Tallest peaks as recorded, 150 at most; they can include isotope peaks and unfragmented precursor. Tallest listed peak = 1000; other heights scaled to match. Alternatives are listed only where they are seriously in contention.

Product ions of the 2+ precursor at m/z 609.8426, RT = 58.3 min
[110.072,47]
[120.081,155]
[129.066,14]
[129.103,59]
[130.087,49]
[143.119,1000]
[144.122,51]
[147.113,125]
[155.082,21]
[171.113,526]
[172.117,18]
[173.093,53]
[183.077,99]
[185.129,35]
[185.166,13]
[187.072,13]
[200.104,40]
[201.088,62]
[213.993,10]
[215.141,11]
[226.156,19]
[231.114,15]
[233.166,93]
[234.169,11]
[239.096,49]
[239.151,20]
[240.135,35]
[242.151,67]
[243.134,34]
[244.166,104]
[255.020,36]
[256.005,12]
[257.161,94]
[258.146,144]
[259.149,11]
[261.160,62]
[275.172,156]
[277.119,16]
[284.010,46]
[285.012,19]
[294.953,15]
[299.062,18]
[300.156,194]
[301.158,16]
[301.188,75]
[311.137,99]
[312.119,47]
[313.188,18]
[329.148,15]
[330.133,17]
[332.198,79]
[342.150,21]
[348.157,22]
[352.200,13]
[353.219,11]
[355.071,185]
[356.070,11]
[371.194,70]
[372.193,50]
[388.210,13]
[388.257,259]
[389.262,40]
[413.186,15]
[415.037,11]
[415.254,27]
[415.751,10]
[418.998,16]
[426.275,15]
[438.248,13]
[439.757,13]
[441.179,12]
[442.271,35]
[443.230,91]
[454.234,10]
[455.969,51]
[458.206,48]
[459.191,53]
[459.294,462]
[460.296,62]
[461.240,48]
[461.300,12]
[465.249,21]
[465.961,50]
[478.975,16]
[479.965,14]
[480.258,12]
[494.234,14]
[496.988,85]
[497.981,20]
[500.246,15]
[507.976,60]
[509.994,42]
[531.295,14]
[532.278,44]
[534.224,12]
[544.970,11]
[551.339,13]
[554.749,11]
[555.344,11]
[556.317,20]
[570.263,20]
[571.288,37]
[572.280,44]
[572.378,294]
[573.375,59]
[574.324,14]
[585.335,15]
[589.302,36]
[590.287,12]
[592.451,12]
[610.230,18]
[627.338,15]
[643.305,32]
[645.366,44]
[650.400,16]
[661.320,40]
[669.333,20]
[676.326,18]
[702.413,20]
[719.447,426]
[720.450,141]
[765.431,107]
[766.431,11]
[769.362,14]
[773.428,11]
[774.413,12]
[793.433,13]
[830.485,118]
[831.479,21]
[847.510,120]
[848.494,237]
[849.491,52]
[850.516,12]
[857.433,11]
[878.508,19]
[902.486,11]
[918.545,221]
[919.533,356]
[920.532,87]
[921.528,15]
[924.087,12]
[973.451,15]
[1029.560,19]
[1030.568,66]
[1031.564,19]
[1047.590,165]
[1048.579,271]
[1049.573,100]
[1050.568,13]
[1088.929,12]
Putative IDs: {"GIEAQ(+0.98)FLALQK": "very high"}
Formula: C56H91N13O17
Error: +4.1 ppm
Share of listed intensity explained: 65%
Bond coverage: 9 of 10
Measured neutral mass: 1217.671 Da
Order taken from the database: G1-I2
Peak assignments:
120.081,Imm-F
129.103,y1-H2O
130.087,y1-NH3
143.119,a2
144.122,a2 13C
147.113,y1
171.113,b2
172.117,b2 13C
173.093,internal EA-CO
183.077,internal EA-H2O
185.129,internal LA
201.088,internal EA
215.141,internal IE-CO
233.166,internal FL-CO
234.169,internal FL-CO 13C
242.151,internal LQ
243.134,internal IE
257.161,y2-H2O
258.146,y2-NH3
259.149,y2-NH3 13C
261.160,internal FL
275.172,y2
277.119,internal Q(+0.98)F
300.156,b3
301.158,b3 13C
312.119,internal EAQ(+0.98)-H2O
313.188,internal ALQ
330.133,internal EAQ(+0.98)
332.198,internal FLA
348.157,internal AQ(+0.98)F
371.194,b4
388.257,y3
389.262,y3 13C
426.275,internal LALQ
442.271,y4-NH3
459.294,y4
460.296,y4 13C
461.240,internal AQ(+0.98)FL
461.300,y4 13C2
572.378,y5
719.447,y6
720.450,y6 13C
848.494,y7
849.491,y7 13C
919.533,y8
920.532,y8 13C
921.528,y8 13C2
1030.568,y9-H2O
1031.564,y9-H2O 13C
1048.579,y9

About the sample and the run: The sample is from Homo sapiens. Proteins were proteolysed with trypsin. MS2 fragmentation method: HCD.